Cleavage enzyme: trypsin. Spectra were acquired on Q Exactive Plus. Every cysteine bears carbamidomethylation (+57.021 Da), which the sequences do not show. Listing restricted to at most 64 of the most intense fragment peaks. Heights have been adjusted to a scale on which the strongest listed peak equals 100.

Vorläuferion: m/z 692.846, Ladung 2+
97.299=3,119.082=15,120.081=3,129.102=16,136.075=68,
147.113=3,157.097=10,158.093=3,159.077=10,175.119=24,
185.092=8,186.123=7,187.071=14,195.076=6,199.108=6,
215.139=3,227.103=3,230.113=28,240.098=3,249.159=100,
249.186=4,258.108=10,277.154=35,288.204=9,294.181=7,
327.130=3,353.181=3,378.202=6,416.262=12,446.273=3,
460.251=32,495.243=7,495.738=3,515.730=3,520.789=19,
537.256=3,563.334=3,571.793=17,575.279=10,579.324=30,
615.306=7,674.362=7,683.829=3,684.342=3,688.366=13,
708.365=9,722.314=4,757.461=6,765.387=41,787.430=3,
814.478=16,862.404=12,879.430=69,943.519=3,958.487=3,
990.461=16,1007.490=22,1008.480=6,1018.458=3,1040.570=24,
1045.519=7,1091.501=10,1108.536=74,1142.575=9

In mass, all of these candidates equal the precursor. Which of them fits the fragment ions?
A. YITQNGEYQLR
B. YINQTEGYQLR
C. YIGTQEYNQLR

Which one? A, YITQNGEYQLR. b and y ions that find a matching peak: 11 for A, 7 for B and 5 for C.

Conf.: 0.99
Annotated peaks:
| m/z | ion |
|---|---|
| 175.119 | y1+ |
| 288.204 | y2+ |
| 416.262 | y3+ |
| 579.324 | y4+ |
| 708.365 | y5+ |
| 765.387 | y6+ |
| 879.430 | y7+ |
| 1007.490 | y8+ |
| 1108.536 | y9+ |
| 277.154 | b2+ |
| 378.202 | b3+ |
| 158.093 | y1-NH3+ |
| 862.404 | y7-NH3+ |
| 990.461 | y8-NH3+ |
| 495.243 | y8-H2O++ |
| 495.738 | y8-NH3++ |
| 1091.501 | y9-NH3+ |
| 249.159 | a2+ |
| 159.077 | GE-CO internal |
| 187.071 | GE internal |
| 215.139 | IT internal |
| 230.113 | TQ internal |
| 136.075 | Y immonium |